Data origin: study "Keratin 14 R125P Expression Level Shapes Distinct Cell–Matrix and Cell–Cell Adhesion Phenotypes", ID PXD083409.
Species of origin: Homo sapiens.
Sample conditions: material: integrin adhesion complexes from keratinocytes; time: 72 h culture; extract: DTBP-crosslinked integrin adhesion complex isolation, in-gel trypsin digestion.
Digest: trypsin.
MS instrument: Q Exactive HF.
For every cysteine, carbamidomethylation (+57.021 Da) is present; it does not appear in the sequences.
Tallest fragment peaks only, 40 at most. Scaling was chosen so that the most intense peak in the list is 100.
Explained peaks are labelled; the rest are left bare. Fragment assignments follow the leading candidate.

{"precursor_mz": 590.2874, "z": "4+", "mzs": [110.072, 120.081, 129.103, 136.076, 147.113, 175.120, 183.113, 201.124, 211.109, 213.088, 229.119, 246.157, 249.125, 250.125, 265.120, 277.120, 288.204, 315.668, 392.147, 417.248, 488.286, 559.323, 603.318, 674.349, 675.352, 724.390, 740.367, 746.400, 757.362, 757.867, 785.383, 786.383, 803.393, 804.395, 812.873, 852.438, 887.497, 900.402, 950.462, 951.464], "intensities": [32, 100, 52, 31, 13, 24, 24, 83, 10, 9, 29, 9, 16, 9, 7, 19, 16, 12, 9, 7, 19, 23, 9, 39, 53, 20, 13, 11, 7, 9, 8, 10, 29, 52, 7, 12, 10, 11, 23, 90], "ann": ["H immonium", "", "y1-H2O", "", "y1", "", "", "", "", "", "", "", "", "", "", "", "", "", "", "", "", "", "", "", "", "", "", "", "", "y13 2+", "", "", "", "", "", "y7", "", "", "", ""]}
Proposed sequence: GPKM(ox)DIDAPDVDVHGPDWHLK (60%) or something else (40%)
Observed mass: 2357.120 Da